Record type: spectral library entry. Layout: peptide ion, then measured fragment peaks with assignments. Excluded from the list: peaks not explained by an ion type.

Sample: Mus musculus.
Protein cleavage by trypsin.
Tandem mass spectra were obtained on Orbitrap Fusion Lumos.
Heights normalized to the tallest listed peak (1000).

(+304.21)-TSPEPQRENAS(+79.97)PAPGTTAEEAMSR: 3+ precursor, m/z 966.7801
175.119, 187 "y1" | 406.262, 132 "b1" | 464.228, 268 "y4" | 493.294, 133 "b2" | 593.270, 229 "y5"
719.388, 369 "b4" | 793.351, 97 "y7" | 894.396, 104 "y8" | 1052.467, 118 "y10" | 1149.519, 662 "y11"
1220.556, 113 "y12" | 1317.608, 1000 "y13" | 1343.687, 156 "b9" | 1386.630, 97 "y14-98" | 1457.665, 119 "y15-98"
1483.745, 874 "b11-98" | 1580.798, 113 "b12-98" | 1651.834, 259 "b13-98" | 2081.964, 511 "y20-98" | 2308.059, 163 "y22-98"
ID confidence: confident

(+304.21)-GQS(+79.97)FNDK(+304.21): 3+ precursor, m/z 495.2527
120.081, 493 "imm. F" | 305.214, 639 "cleaved tag" | 362.236, 845 "b1" | 451.320, 1000 "y1" | 462.299, 96 "a2"
490.294, 845 "b2" | 559.316, 541 "b3-98" | 566.346, 737 "y2" | 663.362, 498 "y3-17" | 680.389, 385 "y3"
706.383, 238 "b4-98"
ID confidence: confident

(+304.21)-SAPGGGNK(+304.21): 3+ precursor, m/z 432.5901
155.081, 86 "internal PG" | 212.103, 72 "internal PGG" | 269.124, 45 "internal PGGG" | 305.214, 527 "cleaved tag" | 364.252, 59 "a1"
392.246, 569 "b1" | 435.289, 223 "a2" | 445.273, 168 "b2-18" | 451.320, 602 "y1" | 463.284, 1000 "b2"
548.336, 78 "y2-17" | 565.363, 82 "y2" | 617.358, 116 "b4" | 622.384, 46 "y3" | 674.379, 116 "b5"
679.406, 47 "y4" | 719.401, 42 "y5-17" | 731.401, 92 "b6" | 736.427, 121 "y5"
ID confidence: confident

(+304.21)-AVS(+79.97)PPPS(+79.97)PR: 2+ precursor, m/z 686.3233
175.119, 249 "y1" | 272.172, 542 "y2" | 305.214, 180 "cleaved tag" | 348.257, 94 "a1" | 376.251, 223 "b1"
438.246, 122 "y4-98" | 475.320, 101 "b2" | 544.341, 821 "b3-98" | 632.351, 1000 "y6-98" | 637.338, 253 "precursor-98^2"
730.328, 100 "y6"
ID confidence: confident